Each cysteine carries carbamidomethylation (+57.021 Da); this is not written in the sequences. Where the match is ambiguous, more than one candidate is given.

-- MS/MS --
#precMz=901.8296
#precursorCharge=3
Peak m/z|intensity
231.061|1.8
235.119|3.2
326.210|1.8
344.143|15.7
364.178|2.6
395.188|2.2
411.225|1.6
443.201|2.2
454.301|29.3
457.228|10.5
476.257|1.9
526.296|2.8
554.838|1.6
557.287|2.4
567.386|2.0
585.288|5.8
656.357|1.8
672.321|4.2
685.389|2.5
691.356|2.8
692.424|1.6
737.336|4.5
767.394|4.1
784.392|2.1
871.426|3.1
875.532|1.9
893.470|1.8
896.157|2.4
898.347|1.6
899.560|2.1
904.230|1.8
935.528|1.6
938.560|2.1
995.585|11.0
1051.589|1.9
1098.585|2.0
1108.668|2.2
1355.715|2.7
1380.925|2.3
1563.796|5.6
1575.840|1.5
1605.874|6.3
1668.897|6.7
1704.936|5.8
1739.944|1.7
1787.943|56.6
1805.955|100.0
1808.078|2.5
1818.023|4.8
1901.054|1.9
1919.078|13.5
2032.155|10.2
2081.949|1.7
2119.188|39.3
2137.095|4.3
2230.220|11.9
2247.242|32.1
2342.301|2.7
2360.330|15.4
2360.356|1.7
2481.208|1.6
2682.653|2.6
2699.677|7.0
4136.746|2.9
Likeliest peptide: DDILQSLTIVHSCLIGSGNLLPPLK
Probability correct: 99%
Molecular formula: C120H203N31O37S | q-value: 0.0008 | Protein: Proteasome activator complex subunit 4 (Psme4, Q5SSW2) | Protein positions: 808-832 | Organism: Mus musculus | Neutral mass: 2702.467 Da | Stretches of unproven order: H11-L14, S17-L20, P22-K25
Assigned peaks: 454.301 = y4 | 567.386 = y5 | 938.560 = y9 | 995.585 = y10 | 1108.668 = y11 | 554.838 = y11^2 | 1605.874 = y15 | 1704.936 = y16 | 1818.023 = y17 | 1919.078 = y18 | 2032.155 = y19 | 2119.188 = y20 | 2247.242 = y21 | 2360.330 = y22 | 231.061 = b2 | 344.143 = b3 | 457.228 = b4 | 585.288 = b5 | 672.321 = b6 | 2137.095 = b20 | 1901.054 = y18-H2O | 1051.589 = y20-NH3^2 | 2230.220 = y21-NH3 | 2342.301 = y22-H2O | 767.394 = b7-H2O | 557.287 = a5 | 896.157 = p-NH3^3

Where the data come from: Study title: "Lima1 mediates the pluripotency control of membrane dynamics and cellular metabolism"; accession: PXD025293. Material from Mus musculus was analysed. Sample conditions: treatment: proximity-dependent biotinylation of Lima1 interactors; extract: anti-biotin antibody enrichment of biotinylated peptides. Peptides were generated by digestion with trypsin. MS used: timsTOF Pro. The software merged each recognised isotope cluster into one peak at charge 1.